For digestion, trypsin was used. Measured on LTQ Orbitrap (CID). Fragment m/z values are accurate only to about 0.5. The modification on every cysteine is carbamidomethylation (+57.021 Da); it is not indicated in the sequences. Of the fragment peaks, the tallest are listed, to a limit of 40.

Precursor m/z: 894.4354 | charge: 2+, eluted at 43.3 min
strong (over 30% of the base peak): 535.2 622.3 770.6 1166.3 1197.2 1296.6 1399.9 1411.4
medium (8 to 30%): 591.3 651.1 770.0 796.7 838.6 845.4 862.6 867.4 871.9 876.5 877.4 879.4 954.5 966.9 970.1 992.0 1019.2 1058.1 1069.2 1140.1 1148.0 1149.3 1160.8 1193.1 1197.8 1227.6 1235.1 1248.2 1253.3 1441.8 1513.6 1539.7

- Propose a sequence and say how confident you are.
  TFQDVGADNAFSFLQK
Est. probability: 99%

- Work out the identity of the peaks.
  535.2: y4, 622.3: y5, 954.5: y8, 1069.2: y9, 1197.2: y11, 1296.6: y12, 1411.4: y13, 1539.7: y14, 770.6: y14²⁺, 591.3: b5, 1019.2: b10, 1166.3: b11, 1253.3: b12, 1513.6: b14, 1149.3: b11-NH3

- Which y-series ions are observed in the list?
  y4, y5, y8, y9, y11, y12, y13 and y14.

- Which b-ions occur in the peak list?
  b5, b10, b11, b12 and b14.

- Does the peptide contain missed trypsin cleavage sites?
  None were missed.

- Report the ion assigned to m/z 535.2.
  The ion observed at m/z 535.2 is y4. It represents the last 4 residues (FLQK), charge 1+.